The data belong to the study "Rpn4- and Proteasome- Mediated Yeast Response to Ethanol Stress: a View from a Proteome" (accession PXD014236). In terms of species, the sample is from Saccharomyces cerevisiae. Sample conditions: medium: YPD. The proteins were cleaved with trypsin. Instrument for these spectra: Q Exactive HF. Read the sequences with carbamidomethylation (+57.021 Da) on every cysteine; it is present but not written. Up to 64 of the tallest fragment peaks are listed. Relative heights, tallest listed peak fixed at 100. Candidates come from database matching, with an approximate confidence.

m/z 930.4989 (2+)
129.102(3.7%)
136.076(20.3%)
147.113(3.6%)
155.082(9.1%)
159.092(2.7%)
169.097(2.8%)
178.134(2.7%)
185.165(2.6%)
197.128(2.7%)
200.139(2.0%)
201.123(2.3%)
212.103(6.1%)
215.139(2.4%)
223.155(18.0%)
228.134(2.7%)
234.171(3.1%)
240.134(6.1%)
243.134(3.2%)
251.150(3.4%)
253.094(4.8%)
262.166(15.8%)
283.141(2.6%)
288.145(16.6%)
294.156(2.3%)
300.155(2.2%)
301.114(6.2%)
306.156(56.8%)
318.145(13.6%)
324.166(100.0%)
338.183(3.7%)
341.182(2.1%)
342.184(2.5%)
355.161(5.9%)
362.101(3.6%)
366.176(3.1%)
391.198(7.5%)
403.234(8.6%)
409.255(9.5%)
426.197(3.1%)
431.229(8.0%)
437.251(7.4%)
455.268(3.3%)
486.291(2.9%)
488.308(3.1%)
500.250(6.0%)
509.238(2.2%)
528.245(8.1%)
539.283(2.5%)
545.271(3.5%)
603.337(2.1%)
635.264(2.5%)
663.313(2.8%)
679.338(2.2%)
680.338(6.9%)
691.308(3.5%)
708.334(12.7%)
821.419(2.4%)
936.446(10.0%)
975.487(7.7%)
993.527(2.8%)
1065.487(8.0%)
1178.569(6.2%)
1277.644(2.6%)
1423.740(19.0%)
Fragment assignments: y1+ +K = 147.113; y4+ +ELV = 488.308; y5+ +D = 603.337; y8+ +NYL = 993.527; y12+ = 1423.740; b3+ +VSH = 324.166; b4+ +I = 437.251; y1-H2O+ = 129.102; b2-H2O+ = 169.097; b3-H2O+ = 306.156; a4+ = 409.255; int(PG) = 155.082; int(IN-CO) = 200.139; int(EL-CO) = 215.139; int(HI-CO) = 223.155; int(IN) = 228.134; int(EL) = 243.134; int(HI) = 251.150; int(PGY) = 318.145; int(SHI) = 338.183; int(YIN) = 391.198; int(IPGY) = 431.229; int(PGYIN) = 545.271; int(PGYINY) = 708.334; Imm-Y = 136.076
Potential peptides:
1) VSHIPGYINYLDELVK - leaning, 75%